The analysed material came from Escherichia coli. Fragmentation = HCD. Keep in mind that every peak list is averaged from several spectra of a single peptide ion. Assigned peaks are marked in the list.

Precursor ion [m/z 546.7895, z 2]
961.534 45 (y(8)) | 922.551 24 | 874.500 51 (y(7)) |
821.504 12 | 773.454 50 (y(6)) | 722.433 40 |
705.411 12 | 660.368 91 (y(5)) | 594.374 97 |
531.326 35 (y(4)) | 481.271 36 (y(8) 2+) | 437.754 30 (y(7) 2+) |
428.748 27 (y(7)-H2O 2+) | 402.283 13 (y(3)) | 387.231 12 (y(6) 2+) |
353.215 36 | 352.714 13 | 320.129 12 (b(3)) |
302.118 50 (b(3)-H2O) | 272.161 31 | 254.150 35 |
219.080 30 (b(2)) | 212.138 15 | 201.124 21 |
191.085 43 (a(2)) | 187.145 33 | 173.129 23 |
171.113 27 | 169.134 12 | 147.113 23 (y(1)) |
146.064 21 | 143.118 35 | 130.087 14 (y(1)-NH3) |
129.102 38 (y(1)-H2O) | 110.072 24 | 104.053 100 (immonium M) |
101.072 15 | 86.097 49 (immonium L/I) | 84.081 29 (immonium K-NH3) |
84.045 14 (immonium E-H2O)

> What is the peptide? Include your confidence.
MSTIEERVK
Confidence in the match: 99%

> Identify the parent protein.
Acyl carrier protein (acpP, P0A6A8), residues 1 to 9.

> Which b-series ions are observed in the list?
b2 and b3.

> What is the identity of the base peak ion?
m/z 104.053 represents immonium M, namely the immonium ion of methionine.